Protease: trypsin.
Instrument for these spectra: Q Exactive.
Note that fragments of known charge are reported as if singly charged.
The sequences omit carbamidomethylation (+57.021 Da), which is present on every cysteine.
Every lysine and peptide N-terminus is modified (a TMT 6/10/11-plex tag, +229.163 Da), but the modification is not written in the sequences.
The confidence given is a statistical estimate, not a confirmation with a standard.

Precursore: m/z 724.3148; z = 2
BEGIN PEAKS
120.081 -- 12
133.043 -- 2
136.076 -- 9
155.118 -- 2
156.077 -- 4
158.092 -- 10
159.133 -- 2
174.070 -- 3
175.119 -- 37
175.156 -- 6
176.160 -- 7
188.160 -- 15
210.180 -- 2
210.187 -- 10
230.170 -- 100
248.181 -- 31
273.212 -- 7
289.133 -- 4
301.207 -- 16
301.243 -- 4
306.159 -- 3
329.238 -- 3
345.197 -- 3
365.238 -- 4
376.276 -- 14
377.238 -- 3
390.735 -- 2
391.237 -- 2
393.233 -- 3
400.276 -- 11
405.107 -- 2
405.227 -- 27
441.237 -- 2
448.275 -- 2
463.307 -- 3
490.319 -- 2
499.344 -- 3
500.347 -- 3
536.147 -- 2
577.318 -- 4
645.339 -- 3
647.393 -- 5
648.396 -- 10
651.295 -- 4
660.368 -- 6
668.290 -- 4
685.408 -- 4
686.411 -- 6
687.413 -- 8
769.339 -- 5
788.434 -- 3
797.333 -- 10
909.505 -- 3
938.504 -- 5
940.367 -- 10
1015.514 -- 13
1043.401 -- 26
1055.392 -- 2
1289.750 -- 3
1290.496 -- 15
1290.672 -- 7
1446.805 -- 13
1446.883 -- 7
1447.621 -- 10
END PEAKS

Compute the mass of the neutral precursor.
The expression (m/z − 1.00728) × 2 evaluates to 1446.615 Da.

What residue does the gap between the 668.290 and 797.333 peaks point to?
gap=129.043; residue=glutamate (E); residue mass=129.043

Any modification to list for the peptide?
No, nothing to report.

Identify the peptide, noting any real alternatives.
1) YDCEMDVMR (firm)

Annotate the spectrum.
whole tag at 230.170, y1 at 175.119, y3 at 405.227, b6 at 1043.401, b4 at 797.333, y1-NH3 at 158.092, precursor at 1447.621, y7 at 940.367, immonium Y at 136.076, a4 at 769.339, y2-NH3 at 289.133, a1 at 365.238, y5 at 651.295, b3 at 668.290, b1 at 393.233, y2 at 306.159, internal DCE at 405.107, internal DCEM at 536.147, y8 at 1055.392, immonium C(cam) at 133.043

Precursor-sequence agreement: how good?
Theoretical m/z = 724.3145, thus error = +0.4 ppm.